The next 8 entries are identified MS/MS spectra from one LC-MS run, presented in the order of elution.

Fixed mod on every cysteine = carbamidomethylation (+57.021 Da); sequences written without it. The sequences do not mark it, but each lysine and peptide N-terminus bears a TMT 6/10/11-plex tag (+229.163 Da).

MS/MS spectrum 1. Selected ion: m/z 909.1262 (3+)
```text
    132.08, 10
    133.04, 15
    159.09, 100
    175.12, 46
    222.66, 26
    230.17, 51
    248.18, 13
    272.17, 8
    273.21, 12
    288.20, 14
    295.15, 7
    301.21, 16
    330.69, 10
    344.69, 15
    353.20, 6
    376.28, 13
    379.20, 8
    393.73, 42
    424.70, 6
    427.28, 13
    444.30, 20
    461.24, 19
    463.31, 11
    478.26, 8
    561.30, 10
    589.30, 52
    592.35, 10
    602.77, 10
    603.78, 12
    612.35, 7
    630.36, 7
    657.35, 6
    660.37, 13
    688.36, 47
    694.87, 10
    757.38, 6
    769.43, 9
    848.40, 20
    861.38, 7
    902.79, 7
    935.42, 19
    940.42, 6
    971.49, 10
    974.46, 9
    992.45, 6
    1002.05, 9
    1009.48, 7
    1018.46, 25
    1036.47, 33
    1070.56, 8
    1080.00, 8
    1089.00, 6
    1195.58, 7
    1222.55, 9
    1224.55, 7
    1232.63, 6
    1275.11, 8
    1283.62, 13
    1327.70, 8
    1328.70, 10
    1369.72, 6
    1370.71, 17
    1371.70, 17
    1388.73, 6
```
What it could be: {"ACQVCSTWIGSGVVSDLNDLRR selected as M+3": "99%"}
Source protein: HEAT repeat-containing protein 5B (HEATR5B, Q9P2D3)
Measured neutral mass: 2724.357 Da (M+3 peak)
Assigned peaks: y1+ 175.12 | y3+ 444.30 | y3++ 222.66 | y6++ 393.73 | b1+ 301.21 | b2+ 461.24 | b3+ 589.30 | b4+ 688.36 | b5+ 848.40 | b6+ 935.42 | b7+ 1036.47 | b8+ 1222.55 | y3-NH3+ 427.28 | y6-NH3+ 769.43 | y8-NH3+ 971.49 | y9-NH3+ 1070.56 | y13-H2O+ 1369.72 | y13-NH3+ 1370.71 | y18-NH3++ 1009.48 | b7-H2O+ 1018.46 | a1+ 273.21 | a3+ 561.30 | a4+ 660.37 | imm(C(cam)) 133.04 | imm(W) 159.09 | whole tag 230.17 | y13-NH3+ isotope 1371.70

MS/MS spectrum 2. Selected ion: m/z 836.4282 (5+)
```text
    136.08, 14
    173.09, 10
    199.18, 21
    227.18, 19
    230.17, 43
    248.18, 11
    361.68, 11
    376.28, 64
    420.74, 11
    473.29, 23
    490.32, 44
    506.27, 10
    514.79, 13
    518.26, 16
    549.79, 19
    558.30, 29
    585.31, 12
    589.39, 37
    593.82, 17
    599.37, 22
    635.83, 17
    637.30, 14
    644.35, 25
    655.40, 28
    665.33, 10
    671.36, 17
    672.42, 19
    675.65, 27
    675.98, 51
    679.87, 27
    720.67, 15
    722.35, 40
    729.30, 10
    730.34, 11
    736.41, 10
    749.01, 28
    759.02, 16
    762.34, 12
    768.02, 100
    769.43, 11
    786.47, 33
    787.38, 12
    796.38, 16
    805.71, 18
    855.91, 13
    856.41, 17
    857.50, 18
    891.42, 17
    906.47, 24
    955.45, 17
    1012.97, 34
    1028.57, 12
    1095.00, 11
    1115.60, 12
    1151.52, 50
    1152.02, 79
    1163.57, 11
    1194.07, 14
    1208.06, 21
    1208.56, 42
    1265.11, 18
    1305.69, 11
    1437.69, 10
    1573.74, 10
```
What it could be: {"CQFGLAQECLHHAQDYGGLLLLATASGNANM[Oxidation]VNK selected as M+2": "85%"}
Source protein: Coatomer subunit beta' (COPB2, P35606)
Measured neutral mass: 4177.105 Da (M+2 peak)
Assigned peaks: y1+ 376.28 | y2+ 490.32 | y3+ 589.39 | b2+ 518.26 | b3+ 665.33 | b4+ 722.35 | b6+ 906.47 | b8+ 1163.57 | b11+ 1573.74 | b11++ 787.38 | b12++ 855.91 | b13++ 891.42 | b14++ 955.45 | b14+++ 637.30 | b15++ 1012.97 | b15+++ 675.65 | b17+++ 749.01 | b18++ 1151.52 | b18+++ 768.02 | b19++ 1208.06 | b19+++ 805.71 | y2-NH3+ 473.29 | y4-CH4SO+ 672.42 | y5-CH4SO+ 786.47 | y6-CH4SO+ 857.50 | y8-CH4SO+ 1028.57 | y9-CH4SO+ 1115.60 | internal-AT 173.09 | internal-LL-CO 199.18 | internal-LL 227.18 | imm(Y) 136.08 | whole tag 230.17 | b15+++ isotope 675.98 | b12++ isotope 856.41 | b18++ isotope 1152.02 | b19++ isotope 1208.56

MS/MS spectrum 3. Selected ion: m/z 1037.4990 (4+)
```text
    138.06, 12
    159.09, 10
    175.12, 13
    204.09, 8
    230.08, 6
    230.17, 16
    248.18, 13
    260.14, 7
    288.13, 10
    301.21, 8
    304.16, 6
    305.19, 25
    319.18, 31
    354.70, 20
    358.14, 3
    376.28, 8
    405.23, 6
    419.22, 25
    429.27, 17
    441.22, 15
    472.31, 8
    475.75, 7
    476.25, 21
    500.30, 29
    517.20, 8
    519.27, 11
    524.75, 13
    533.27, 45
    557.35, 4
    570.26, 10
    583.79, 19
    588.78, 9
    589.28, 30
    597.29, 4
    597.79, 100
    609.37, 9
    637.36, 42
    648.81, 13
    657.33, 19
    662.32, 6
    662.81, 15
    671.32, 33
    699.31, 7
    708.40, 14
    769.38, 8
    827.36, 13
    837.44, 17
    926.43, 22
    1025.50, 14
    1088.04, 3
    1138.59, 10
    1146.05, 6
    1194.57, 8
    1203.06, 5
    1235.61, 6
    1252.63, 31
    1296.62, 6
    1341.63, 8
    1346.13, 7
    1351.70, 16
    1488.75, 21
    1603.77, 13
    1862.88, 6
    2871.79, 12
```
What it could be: {"AQAHAENNEFITWNDIQACVDHVNLVVQEEHER selected as M+2": "85%", "AQAHAENNEFITWN[Deamidated]DIQACVDHVNLVVQEEHER selected as M+1": "10%"}
A deamidated peptide is hard to tell from a heavier isotope of the unmodified one.
Source protein: Ras GTPase-activating-like protein IQGAP1 (IQGAP1, P46940)
Measured neutral mass: 4145.967 Da (M+2 peak)
Assigned peaks (best match): y1+ 175.12 | y2+ 304.16 | y3+ 441.22 | y4+ 570.26 | y5+ 699.31 | y6+ 827.36 | y7+ 926.43 | y8+ 1025.50 | y9+ 1138.59 | y10+ 1252.63 | y11+ 1351.70 | y12+ 1488.75 | y13+ 1603.77 | y15+ 1862.88 | y18++ 1088.04 | y22++ 1346.13 | b1+ 301.21 | b2+ 429.27 | b3+ 500.30 | b4+ 637.36 | b4++ 319.18 | b5+ 708.40 | b5++ 354.70 | b6+ 837.44 | b6++ 419.22 | b7++ 476.25 | b8++ 533.27 | b9+ 1194.57 | b9++ 597.79 | b10+ 1341.63 | b10++ 671.32 | b8-NH3++ 524.75 | b9-H2O++ 588.78 | b9-NH3++ 589.28 | b10-H2O++ 662.32 | b10-NH3++ 662.81 | b12-H2O++ 769.38 | a3+ 472.31 | a4+ 609.37 | internal-ND 230.08 | internal-TW-CO 260.14 | internal-TW 288.13 | internal-ENN 358.14 | internal-TWND 517.20 | imm(W) 159.09 | whole tag 230.17

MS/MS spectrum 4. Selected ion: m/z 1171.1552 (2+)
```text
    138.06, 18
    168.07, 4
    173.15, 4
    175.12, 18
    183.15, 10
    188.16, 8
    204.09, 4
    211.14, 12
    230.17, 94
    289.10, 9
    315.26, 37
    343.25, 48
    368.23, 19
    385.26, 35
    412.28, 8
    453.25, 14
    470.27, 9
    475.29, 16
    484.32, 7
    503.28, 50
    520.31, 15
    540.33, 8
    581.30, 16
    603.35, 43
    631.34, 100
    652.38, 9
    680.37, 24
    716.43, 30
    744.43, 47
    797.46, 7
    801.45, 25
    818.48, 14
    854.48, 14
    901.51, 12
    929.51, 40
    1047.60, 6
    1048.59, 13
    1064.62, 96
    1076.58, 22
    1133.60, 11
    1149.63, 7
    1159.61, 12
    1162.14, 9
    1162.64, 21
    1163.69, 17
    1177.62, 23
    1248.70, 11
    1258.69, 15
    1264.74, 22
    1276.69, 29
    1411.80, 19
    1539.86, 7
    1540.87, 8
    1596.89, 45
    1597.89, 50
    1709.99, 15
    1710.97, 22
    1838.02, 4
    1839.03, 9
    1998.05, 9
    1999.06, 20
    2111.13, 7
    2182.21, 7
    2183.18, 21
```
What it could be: {"LCQIGQFTVPLGGQQVPLR selected as M+1": "99%"}
Source protein: Interferon-induced 35 kDa protein (IFI35, P80217)
Measured neutral mass: 2340.296 Da (M+1 peak)
Assigned peaks: y1+ 175.12 | y3+ 385.26 | y4+ 484.32 | y7+ 797.46 | y8+ 854.48 | y10+ 1064.62 | y11+ 1163.69 | y12+ 1264.74 | y13+ 1411.80 | y14+ 1539.86 | y15+ 1596.89 | y17+ 1838.02 | y18+ 1998.05 | b1+ 343.25 | b2+ 503.28 | b3+ 631.34 | b4+ 744.43 | b5+ 801.45 | b6+ 929.51 | b7+ 1076.58 | b8+ 1177.62 | b9+ 1276.69 | y3-NH3+ 368.23 | y10-NH3+ 1047.60 | b8-H2O+ 1159.61 | b9-H2O+ 1258.69 | a1+ 315.26 | a2+ 475.29 | a3+ 603.35 | a4+ 716.43 | a6+ 901.51 | a7+ 1048.59 | a8+ 1149.63 | a9+ 1248.70 | prec-NH3++ 1162.14 | internal-PL-CO 183.15 | internal-PL 211.14 | internal-CQ 289.10 | internal-QQVP 453.25 | internal-PLGGQQ 581.30 | whole tag 230.17 | prec-NH3++ isotope 1162.64 | y14+ isotope 1540.87 | y15+ isotope 1597.89 | y17+ isotope 1839.03 | y18+ isotope 1999.06

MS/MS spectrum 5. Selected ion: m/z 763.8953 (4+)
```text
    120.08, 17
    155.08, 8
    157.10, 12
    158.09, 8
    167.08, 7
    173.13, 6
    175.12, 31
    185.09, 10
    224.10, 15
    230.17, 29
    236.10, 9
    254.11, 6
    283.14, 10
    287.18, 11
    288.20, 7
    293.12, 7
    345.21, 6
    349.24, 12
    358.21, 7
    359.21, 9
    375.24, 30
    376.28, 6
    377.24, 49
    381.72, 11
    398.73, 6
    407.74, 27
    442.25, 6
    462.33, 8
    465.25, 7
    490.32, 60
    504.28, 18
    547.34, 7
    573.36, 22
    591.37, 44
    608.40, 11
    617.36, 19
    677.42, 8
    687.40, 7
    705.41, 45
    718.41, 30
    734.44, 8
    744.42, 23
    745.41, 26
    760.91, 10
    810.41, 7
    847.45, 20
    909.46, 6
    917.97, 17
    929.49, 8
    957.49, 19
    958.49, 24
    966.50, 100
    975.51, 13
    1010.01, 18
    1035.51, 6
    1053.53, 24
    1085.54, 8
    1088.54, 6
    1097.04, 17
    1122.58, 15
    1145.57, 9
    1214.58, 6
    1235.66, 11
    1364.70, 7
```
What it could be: {"FLTNGPSSSPGQERELFQETLESLR selected as M+1": "99%"}
Source protein: Myosin-14 (MYH14, Q7Z406)
Measured neutral mass: 3051.552 Da (M+1 peak)
Assigned peaks: y1+ 175.12 | y2+ 288.20 | y3+ 375.24 | y4+ 504.28 | y5+ 617.36 | y6+ 718.41 | y7+ 847.45 | y8+ 975.51 | y9+ 1122.58 | y10+ 1235.66 | y11+ 1364.70 | y12++ 760.91 | y15++ 917.97 | y16++ 966.50 | y17++ 1010.01 | y18++ 1053.53 | y19++ 1097.04 | y20++ 1145.57 | b1+ 377.24 | b2+ 490.32 | b3+ 591.37 | b4+ 705.41 | y1-NH3+ 158.09 | y3-NH3+ 358.21 | y8-NH3+ 958.49 | y15-NH3++ 909.46 | y19-NH3++ 1088.54 | b3-H2O+ 573.36 | b4-H2O+ 687.40 | b5-H2O+ 744.42 | b5-NH3+ 745.41 | b7-NH3+ 929.49 | a1+ 349.24 | a2+ 462.33 | a4+ 677.42 | internal-GP 155.08 | internal-PS-CO 157.10 | internal-PS-H2O 167.08 | internal-PS 185.09 | internal-PGQ 283.14 | imm(F) 120.08 | whole tag 230.17

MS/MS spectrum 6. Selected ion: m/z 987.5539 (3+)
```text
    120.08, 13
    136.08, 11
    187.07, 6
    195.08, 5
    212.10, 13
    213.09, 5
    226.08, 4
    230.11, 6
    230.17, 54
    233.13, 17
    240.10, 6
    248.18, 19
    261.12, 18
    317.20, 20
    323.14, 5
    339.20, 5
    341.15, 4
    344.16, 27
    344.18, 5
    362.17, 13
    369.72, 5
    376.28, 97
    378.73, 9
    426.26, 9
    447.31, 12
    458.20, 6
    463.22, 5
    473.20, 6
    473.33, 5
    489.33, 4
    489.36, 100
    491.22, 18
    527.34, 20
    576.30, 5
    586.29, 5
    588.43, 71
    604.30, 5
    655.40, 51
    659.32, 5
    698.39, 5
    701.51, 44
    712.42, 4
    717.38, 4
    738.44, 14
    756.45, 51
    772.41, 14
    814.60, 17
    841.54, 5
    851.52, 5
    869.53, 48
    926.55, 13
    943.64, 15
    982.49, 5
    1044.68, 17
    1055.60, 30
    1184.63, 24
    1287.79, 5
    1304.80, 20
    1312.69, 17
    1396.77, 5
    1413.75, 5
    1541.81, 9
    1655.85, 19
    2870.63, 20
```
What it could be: {"SPLQTIGEEQTQNPYTELLVLK selected as M+1": "99%"}
Source protein: WD repeat-containing protein 41 (WDR41, Q9HAD4)
Measured neutral mass: 2959.640 Da (M+1 peak)
Assigned peaks: y1+ 376.28 | y2+ 489.36 | y3+ 588.43 | y4+ 701.51 | y5+ 814.60 | y6+ 943.64 | y7+ 1044.68 | y9+ 1304.80 | b1+ 317.20 | b3+ 527.34 | b4+ 655.40 | b5+ 756.45 | b6+ 869.53 | b7+ 926.55 | b8+ 1055.60 | b9+ 1184.63 | b10+ 1312.69 | b11+ 1413.75 | b12+ 1541.81 | b13+ 1655.85 | b5-H2O+ 738.44 | b6-H2O+ 851.52 | a6+ 841.54 | internal-GE 187.07 | internal-NP 212.10 | internal-QT 230.11 | internal-PY-CO 233.13 | internal-PY 261.12 | internal-PLQ 339.20 | internal-PYT-H2O 344.16 | internal-TEL 344.18 | internal-PYT 362.17 | internal-PYTE 491.22 | internal-PYTEL 604.30 | internal-PYTELL 717.38 | imm(Y) 136.08 | whole tag 230.17

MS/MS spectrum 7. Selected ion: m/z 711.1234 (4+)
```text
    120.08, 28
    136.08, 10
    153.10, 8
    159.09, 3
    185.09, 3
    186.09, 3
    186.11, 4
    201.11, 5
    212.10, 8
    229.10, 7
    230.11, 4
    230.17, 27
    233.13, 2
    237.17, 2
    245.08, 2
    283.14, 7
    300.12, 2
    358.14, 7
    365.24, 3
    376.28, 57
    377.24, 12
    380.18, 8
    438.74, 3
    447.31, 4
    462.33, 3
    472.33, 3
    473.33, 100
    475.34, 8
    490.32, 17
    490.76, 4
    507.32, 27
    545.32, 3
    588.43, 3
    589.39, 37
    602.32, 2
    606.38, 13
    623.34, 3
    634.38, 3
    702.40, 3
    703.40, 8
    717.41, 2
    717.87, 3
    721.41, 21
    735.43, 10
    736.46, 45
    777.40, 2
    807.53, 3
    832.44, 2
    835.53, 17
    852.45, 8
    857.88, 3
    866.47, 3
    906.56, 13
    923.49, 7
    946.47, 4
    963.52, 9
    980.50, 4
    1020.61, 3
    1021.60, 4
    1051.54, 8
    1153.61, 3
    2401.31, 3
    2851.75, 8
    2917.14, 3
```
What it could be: {"FISGSMAGATAQTFIYPMEVMK selected as M+3": "98%"}
Source protein: Mitochondrial adenyl nucleotide antiporter SLC25A24 (SLC25A24, Q6NUK1)
Measured neutral mass: 2840.464 Da (M+3 peak)
Assigned peaks: y1+ 376.28 | y2+ 507.32 | y3+ 606.38 | y4+ 735.43 | y5+ 866.47 | y6+ 963.52 | b1+ 377.24 | b2+ 490.32 | b4+ 634.38 | b5+ 721.41 | b6+ 852.45 | b7+ 923.49 | b8+ 980.50 | b9+ 1051.54 | b5-H2O+ 703.40 | a2+ 462.33 | internal-GAT-H2O 212.10 | internal-GAT 230.11 | internal-PME 358.14 | imm(F) 120.08 | imm(Y) 136.08 | whole tag 230.17

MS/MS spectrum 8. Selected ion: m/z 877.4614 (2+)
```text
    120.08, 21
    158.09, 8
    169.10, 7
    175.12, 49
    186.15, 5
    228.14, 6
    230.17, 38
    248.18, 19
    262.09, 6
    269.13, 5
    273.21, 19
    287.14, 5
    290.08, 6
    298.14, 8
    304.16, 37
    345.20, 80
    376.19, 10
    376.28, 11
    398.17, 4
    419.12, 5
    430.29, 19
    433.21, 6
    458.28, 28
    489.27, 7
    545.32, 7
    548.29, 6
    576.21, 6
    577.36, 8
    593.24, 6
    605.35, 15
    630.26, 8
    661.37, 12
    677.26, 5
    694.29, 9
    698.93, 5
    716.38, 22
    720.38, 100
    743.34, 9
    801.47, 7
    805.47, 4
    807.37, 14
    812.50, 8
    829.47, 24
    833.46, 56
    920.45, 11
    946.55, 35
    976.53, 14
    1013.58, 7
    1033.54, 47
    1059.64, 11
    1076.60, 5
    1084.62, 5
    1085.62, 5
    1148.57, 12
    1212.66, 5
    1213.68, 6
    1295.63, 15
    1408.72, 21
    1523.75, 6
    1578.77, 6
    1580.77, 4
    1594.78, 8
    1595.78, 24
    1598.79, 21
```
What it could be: {"DLFDLILTCEER selected as M+1": "99%"}
Source protein: RNA polymerase II subunit A C-terminal domain phosphatase SSU72 (SSU72, Q9NP77)
Measured neutral mass: 1752.908 Da (M+1 peak)
Assigned peaks: y1+ 175.12 | y2+ 304.16 | y3+ 433.21 | y4+ 593.24 | y5+ 694.29 | y6+ 807.37 | y7+ 920.45 | y8+ 1033.54 | y9+ 1148.57 | y10+ 1295.63 | y11+ 1408.72 | b1+ 345.20 | b2+ 458.28 | b3+ 605.35 | b4+ 720.38 | b5+ 833.46 | b6+ 946.55 | b7+ 1059.64 | y1-NH3+ 158.09 | y2-NH3+ 287.14 | y4-NH3+ 576.21 | y5-NH3+ 677.26 | a2+ 430.29 | a3+ 577.36 | a5+ 805.47 | internal-TC 262.09 | internal-CE 290.08 | internal-LFD 376.19 | internal-CEE 419.12 | internal-LFDL 489.27 | imm(F) 120.08 | whole tag 230.17

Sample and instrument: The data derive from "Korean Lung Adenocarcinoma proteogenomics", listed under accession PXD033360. This sample is of Homo sapiens origin. The peptides come from proteins digested with trypsin. Acquired on Q Exactive with HCD.